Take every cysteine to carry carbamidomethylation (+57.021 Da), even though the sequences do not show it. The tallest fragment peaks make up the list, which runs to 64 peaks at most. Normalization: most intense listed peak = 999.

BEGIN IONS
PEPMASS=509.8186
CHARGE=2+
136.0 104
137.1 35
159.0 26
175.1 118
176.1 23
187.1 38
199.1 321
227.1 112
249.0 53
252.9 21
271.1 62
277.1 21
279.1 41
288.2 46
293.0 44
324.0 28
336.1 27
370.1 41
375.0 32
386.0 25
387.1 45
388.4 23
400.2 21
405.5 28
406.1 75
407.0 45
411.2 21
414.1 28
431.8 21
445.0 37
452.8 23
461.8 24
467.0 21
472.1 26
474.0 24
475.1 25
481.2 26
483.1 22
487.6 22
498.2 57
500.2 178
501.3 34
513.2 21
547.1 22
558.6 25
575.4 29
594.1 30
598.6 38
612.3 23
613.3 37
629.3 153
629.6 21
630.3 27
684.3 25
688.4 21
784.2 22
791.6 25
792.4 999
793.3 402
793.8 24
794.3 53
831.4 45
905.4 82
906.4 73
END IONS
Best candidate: IIYELVLR
Match confidence: 0.99
Theoretical neutral mass: 1017.6223 Da; Precursor mass error: +0.4 ppm; Intensity explained: 64%; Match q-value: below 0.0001; Source protein: Xaa-Pro aminopeptidase (Tery_4599, Q10VZ9); Protein positions: 284-291; Measured neutral mass: 1017.623 Da; Order not shown by the fragments: none
Assigned peaks:
m/z 136.0: imm. Y
m/z 175.1: y1
m/z 199.1: a2
m/z 227.1: b2
m/z 271.1: y2-NH3
m/z 288.2: y2
m/z 370.1: y3-NH3
m/z 387.1: y3
m/z 500.2: y4
m/z 501.3: y4 iso1
m/z 612.3: y5-NH3
m/z 629.3: y5
m/z 792.4: y6
m/z 793.3: y6 iso1
m/z 905.4: y7

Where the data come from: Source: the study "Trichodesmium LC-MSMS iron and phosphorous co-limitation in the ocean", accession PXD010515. Sample species: Trichodesmium erythraeum IMS101. Sample conditions: strain: IMS101. The sample was digested using trypsin. The peptides were measured on Orbitrap Fusion. Low-resolution MS/MS; allow 0.5 m/z on fragment masses.